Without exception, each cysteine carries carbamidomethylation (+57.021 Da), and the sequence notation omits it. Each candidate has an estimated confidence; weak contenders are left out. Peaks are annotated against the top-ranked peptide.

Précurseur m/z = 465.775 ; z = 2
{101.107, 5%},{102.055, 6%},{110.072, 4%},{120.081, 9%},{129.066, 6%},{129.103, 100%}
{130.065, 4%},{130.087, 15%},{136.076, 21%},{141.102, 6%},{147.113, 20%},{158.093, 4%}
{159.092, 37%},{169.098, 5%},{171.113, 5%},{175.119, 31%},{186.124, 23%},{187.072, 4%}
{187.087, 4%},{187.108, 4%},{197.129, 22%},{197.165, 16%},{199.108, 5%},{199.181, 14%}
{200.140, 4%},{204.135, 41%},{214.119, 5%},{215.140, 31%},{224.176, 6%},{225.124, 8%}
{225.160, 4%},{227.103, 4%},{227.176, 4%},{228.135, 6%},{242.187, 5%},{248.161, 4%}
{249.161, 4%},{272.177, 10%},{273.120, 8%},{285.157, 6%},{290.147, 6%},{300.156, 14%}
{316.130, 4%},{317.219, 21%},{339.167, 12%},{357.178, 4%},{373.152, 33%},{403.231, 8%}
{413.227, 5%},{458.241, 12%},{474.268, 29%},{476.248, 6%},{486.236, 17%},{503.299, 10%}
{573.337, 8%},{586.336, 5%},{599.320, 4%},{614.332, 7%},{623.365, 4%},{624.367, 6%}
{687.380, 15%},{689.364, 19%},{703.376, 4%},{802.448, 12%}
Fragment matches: y1-H2O = 129.103, y2 = 204.135, imm(W) = 159.092, int. GEW = 373.152, y2-H2O = 186.124, y3 = 317.219, y1 = 147.113, y6 = 689.364, int. LGEW = 486.236, y1-NH3 = 130.087, int. LGE = 300.156, y7 = 802.448, y4 = 503.299, b5 = 614.332, b2-H2O = 224.176, imm(E) = 102.055, a1 = 101.107, b2 = 242.187, a5 = 586.336, y2-NH3 = 187.108, b2-NH3 = 225.160
Sequence: KLGEWIGK
ID confidence: very high
Alternatives: none close
PTMs: none; Molecular formula: C44H71N11O11; Calculated monoisotopic mass: 929.5335 Da; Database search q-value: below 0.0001; Observed mass: 929.535 Da; Order taken from the database: G3-E4
Probable second peptide in the scan: EINVAIDR (2+), giving y1 = 175.119, y2 = 290.147, b3 = 357.178, y3 = 403.231, y4 = 474.268, y5 = 573.337, y6 = 687.380

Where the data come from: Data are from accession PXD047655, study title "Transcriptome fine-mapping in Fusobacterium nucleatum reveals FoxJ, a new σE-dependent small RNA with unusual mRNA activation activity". Biological source: Fusobacterium nucleatum subsp. nucleatum ATCC 23726. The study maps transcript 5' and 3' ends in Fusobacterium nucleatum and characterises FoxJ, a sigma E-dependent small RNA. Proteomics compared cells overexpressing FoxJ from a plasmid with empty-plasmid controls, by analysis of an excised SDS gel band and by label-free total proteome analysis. Sample details: strain: ATCC 23726; material: cells; genome: NZ_CP028109.1. Cleavage enzyme: trypsin. Fragmentation by HCD; spectra measured on Orbitrap Fusion.